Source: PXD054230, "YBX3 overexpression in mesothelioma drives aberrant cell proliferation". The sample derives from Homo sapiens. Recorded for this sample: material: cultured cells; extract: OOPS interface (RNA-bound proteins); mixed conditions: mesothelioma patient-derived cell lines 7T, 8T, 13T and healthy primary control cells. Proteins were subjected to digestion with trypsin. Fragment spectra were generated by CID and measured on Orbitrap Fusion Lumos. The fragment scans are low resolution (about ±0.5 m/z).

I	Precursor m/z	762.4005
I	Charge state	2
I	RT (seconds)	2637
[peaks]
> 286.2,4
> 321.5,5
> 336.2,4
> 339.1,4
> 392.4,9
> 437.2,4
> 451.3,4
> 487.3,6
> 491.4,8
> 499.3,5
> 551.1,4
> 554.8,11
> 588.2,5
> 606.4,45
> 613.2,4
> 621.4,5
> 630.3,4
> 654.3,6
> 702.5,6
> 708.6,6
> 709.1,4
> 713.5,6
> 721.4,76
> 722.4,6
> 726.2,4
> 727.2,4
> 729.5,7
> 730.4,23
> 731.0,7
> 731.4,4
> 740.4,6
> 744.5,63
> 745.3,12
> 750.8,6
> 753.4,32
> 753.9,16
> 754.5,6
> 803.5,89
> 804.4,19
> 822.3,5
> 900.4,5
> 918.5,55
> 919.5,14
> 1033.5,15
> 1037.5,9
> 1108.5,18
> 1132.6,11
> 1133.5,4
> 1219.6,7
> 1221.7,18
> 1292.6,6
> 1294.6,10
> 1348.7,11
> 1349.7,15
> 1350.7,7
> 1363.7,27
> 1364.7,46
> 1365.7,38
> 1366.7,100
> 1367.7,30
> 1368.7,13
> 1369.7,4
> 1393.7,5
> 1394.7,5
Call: (tmtpro)-SVDDTSQAIQR
Conf.: 99%
Alternative assignments: none found
Mods: a TMTpro tag on the N-terminus
Calculated mass: 1522.7912 Da
Matched intensity: 47%
Cleavages seen: 9 of 10
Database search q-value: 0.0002
Protein match: Collectin-12 (COLEC12, Q5KU26)
Precursor neutral mass: 1522.786 Da
Fragment annotation:
m/z 286.2: y2-NH3
m/z 392.4: b1
m/z 487.3: y4
m/z 491.4: b2
m/z 606.4: b3
m/z 702.5: y6
m/z 721.4: b4
m/z 722.4: b4 iso1
m/z 753.4: p-H2O++
m/z 803.5: y7
m/z 804.4: y7 iso1
m/z 822.3: b5
m/z 900.4: y8-H2O
m/z 918.5: y8
m/z 919.5: y8 iso1
m/z 1033.5: y9
m/z 1037.5: b7
m/z 1108.5: b8
m/z 1132.6: y10
m/z 1133.5: y10 iso1
m/z 1221.7: b9
m/z 1349.7: b10
m/z 1350.7: b10 iso1